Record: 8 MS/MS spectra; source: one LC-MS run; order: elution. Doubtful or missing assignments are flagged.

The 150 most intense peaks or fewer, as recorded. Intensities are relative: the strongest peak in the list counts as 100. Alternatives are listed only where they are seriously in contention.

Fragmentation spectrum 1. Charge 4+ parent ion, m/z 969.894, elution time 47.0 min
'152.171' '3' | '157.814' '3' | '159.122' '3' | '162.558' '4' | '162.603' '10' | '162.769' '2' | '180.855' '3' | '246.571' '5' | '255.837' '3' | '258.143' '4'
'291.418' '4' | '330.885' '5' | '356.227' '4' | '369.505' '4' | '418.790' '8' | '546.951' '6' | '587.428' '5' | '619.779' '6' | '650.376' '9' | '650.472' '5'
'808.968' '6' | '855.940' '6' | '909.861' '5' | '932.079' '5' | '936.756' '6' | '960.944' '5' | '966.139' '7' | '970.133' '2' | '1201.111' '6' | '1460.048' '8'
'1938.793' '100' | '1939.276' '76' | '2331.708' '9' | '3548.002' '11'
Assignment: no peptide assigned

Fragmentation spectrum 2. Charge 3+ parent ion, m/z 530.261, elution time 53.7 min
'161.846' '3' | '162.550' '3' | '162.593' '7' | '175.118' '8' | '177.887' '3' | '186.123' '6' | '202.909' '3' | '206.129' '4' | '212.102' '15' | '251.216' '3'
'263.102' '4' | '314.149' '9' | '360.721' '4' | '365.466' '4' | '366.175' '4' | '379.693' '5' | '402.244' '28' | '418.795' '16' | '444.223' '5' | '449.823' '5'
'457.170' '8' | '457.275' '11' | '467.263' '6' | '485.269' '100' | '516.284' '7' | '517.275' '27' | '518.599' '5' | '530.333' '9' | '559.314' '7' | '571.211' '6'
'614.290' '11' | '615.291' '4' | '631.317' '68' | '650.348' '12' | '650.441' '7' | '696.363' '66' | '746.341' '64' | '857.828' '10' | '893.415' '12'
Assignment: KGEGLPNFDNN[Deamidated]NIR - 0.80; alternatively KGEGLPNFDN[Deamidated]NNIR - 0.15
Peak labels, taking the likeliest candidate: 175.12 y1 | 186.12 b2 | 212.10 internal-PN | 263.10 internal-FD | 402.24 y3 | 457.28 a5 | 467.26 b5-H2O | 485.27 b5 | 517.28 y4 | 614.29 y5-NH3 | 615.29 y5-NH3 M+1 | 631.32 y5 | 696.36 b7 | 746.34 y6 | 893.42 y7

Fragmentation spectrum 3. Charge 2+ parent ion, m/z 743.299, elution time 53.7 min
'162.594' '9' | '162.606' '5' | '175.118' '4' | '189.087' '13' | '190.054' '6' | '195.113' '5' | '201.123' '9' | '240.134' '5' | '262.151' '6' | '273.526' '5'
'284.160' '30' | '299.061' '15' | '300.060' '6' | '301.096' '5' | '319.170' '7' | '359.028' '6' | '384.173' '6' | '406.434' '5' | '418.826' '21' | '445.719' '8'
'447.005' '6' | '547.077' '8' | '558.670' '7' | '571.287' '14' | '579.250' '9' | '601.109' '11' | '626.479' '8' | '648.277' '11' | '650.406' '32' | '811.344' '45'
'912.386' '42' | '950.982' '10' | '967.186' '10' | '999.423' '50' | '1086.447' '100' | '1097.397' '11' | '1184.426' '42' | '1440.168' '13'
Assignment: TSLSSTYS[Phospho]MEGSR - 0.99
Peak labels: 175.12 y1 | 189.09 b2 | 201.12 internal-SL | 262.15 y2 | 284.16 b3-H2O | 319.17 y3 | 579.25 y5 | 648.28 y6-H3PO4 | 811.34 y7-H3PO4 | 912.39 y8-H3PO4 | 999.42 y9-H3PO4 | 1086.45 y10-H3PO4 | 1097.40 y9 | 1184.43 y10

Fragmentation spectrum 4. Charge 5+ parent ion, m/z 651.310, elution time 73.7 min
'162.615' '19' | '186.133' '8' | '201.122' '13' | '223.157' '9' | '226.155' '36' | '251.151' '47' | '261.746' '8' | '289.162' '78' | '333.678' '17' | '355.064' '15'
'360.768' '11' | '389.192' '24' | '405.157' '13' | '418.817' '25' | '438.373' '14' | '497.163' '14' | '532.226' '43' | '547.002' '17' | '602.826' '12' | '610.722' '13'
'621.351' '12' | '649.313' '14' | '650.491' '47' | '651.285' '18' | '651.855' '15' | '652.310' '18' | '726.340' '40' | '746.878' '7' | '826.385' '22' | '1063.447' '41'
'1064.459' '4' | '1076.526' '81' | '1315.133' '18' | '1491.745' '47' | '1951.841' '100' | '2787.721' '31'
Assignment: LHNFHQLADPKPC[Carbamidomethyl]FTFVHPTTDMNN[Deamidated]NR - 0.85
Peak labels: 223.16 a2 | 226.16 internal-PK | 251.15 b2 | 289.16 y2 | 389.19 b6²⁺ | 405.16 internal-PC[Carbamidomethyl]F | 532.23 y9²⁺ | 649.31 b5 | 726.34 y18³⁺ | 1063.45 y9 | 1064.46 y9 M+1 | 1076.53 b9 | 1951.84 y16

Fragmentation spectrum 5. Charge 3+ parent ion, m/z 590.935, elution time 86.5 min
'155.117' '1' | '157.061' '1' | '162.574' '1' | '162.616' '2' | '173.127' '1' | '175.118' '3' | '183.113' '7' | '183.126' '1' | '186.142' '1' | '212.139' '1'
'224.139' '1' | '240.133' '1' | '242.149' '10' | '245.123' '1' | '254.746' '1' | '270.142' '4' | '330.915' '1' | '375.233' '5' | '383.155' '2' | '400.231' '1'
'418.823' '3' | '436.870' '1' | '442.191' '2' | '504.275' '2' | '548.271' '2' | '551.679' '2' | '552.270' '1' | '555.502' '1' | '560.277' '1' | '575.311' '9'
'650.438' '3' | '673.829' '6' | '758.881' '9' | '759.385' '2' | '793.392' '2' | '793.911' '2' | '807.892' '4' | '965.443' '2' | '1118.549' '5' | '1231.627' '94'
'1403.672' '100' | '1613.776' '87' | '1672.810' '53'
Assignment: SS[Phospho]LGDIREEEAELSR - 0.80; alternatively S[Phospho]SLGDIREEEAELSR - 0.15
Peak labels, taking the likeliest candidate: 157.06 b2-H3PO4 | 175.12 y1 | 245.12 y2-NH3 | 270.14 b3-H3PO4 | 375.23 y3 | 442.19 b5-H3PO4 | 504.28 y4 | 575.31 y5 | 673.83 y11²⁺ | 758.88 y13²⁺ | 759.39 y13²⁺ M+1 | 793.39 y14-H3PO4²⁺ | 1118.55 y9 | 1231.63 y10 | 1403.67 y12

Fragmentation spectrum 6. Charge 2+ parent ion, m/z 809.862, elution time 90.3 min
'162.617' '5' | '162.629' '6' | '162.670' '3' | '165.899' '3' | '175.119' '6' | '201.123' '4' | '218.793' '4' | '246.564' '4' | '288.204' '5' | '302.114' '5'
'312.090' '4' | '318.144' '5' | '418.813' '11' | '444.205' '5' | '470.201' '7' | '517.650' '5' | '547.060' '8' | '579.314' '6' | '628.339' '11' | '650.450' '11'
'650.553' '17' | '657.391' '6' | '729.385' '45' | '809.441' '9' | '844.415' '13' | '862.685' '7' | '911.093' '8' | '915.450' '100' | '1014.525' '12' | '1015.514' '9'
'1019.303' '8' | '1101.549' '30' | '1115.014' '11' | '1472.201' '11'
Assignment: TS[Phospho]FTSVADTPENLR via the M+1 peak - 0.60; alternatively T[Phospho]SFTSVADTPENLR via the M+1 peak - 0.25; alternatively TSFT[Phospho]SVADTPENLR via the M+1 peak - 0.10
Peak labels, taking the likeliest candidate: 175.12 y1 | 288.20 y2 | 318.14 b3-H3PO4 | 628.34 y5 | 729.39 y6 | 844.42 y7 | 915.45 y8 | 1014.53 y9 | 1101.55 y10

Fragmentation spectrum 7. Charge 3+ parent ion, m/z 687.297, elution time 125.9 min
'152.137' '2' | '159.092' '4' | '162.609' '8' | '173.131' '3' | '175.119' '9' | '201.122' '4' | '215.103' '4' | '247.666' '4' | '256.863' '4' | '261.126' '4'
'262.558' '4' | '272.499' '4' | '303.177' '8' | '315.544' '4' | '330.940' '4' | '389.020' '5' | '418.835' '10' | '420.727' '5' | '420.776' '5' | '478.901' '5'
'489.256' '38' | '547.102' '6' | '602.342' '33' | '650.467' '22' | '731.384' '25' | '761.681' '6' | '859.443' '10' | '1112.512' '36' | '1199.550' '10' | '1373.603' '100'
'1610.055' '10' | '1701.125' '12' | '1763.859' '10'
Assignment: VN[Deamidated]GC[Carbamidomethyl]S[Phospho]LLSSSDQELWQR - 0.90
Peak labels: 159.09 W immonium | 175.12 y1 | 215.10 b2 | 303.18 y2 | 489.26 y3 | 602.34 y4 | 731.38 y5 | 859.44 y6

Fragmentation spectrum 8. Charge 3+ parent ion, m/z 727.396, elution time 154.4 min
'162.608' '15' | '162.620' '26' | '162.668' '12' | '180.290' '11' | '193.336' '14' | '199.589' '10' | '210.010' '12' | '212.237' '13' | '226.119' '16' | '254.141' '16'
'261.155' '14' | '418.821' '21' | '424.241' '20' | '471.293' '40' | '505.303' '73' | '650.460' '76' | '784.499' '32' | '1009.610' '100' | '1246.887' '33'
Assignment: ANPEAIVLS[Phospho]PVPQLSIPINK - 0.60
Peak labels: 226.12 internal-PQ | 261.16 y2 | 471.29 y4 | 505.30 y9²⁺ | 784.50 y7 | 1009.61 y9

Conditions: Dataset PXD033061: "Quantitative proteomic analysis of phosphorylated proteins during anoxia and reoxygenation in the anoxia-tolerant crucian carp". Source organism: Carassius carassius. The study asks how protein phosphorylation in the brain and liver of the anoxia-tolerant crucian carp changes during anoxia and reoxygenation. Fish were kept 5 days in normoxia, 5 days in anoxia, or 5 days in anoxia followed by 1 day of reoxygenation, and phosphopeptides were quantified label-free. This deposit holds only brain runs. Conditions of this sample: material: brain; extract: phosphopeptides (TiO2 enrichment). Proteins were digested with trypsin. The instrument used was Q Exactive.